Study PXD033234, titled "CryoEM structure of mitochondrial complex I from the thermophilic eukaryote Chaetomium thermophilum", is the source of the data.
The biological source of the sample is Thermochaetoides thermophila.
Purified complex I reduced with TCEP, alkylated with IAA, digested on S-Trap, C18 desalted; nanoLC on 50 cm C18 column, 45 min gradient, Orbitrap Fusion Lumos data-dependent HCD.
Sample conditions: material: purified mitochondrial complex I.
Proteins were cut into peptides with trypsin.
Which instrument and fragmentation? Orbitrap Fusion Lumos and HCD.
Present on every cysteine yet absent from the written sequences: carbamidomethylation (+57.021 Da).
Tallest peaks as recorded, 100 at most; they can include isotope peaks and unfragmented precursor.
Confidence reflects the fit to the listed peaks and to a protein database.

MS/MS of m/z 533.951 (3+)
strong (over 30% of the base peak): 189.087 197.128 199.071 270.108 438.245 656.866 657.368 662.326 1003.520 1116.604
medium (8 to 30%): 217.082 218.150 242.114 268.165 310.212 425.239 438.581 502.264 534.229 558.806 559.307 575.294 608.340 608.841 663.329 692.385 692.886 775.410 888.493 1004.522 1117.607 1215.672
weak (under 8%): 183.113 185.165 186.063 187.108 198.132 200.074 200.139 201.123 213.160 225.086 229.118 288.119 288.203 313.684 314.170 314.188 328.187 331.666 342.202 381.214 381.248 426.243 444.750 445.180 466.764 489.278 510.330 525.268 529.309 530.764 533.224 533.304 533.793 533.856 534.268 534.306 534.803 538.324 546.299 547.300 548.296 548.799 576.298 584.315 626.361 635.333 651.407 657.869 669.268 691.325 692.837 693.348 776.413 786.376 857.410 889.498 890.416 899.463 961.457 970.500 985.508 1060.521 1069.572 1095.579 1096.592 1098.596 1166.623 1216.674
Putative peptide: DTAPVIDLLSHGYAK, 0.99
PTMs: none
Elemental formula: C72H114N18O23
Calculated monoisotopic mass: 1598.8304 Da
Matched intensity: 84%
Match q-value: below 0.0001
From protein: Large ribosomal subunit protein uL15 (CTHT_0067510, G0SGT6)
Precursor neutral mass: 1598.831 Da
Order not fixed by the main ion series: D1-T2, H11-G12, A14-K15
Peak identities: 185.165 -> internal VI-CO, 189.087 -> a(2), 197.128 -> internal PV, 198.132 -> internal PV 13C, 199.071 -> b(2)-H2O, 200.074 -> b(2)-H2O 13C, 200.139 -> y(2)-H2O, 201.123 -> y(2)-NH3, 213.160 -> internal VI, 217.082 -> b(2), 218.150 -> y(2), 229.118 -> internal ID, 268.165 -> internal APV, 270.108 -> b(3)-H2O, 288.119 -> b(3), 310.212 -> internal PVI, 328.187 -> internal VID, 331.666 -> y(6)++, 342.202 -> internal IDL, 381.214 -> y(3), 381.248 -> internal APVI, 425.239 -> internal PVID, 426.243 -> internal PVID 13C, 438.245 -> y(12)+++, 438.581 -> y(12)+++ 13C, 444.750 -> y(8)++, 445.180 -> internal SHGY, 502.264 -> y(9)++, 538.324 -> internal PVIDL, 558.806 -> y(10)++, 559.307 -> y(10)++ 13C, 575.294 -> y(5), 576.298 -> y(5) 13C, 608.340 -> y(11)++, 608.841 -> y(11)++ 13C, 651.407 -> internal PVIDLL, 656.866 -> y(12)++, 657.368 -> y(12)++ 13C, 657.869 -> y(12)++ 13C2, 662.326 -> y(6), 663.329 -> y(6) 13C, 692.385 -> y(13)++, 692.886 -> y(13)++ 13C, 775.410 -> y(7), 776.413 -> y(7) 13C, 888.493 -> y(8), 889.498 -> y(8) 13C, 985.508 -> y(9)-H2O, 1003.520 -> y(9), 1004.522 -> y(9) 13C, 1098.596 -> y(10)-H2O, 1116.604 -> y(10), 1117.607 -> y(10) 13C, 1215.672 -> y(11), 1216.674 -> y(11) 13C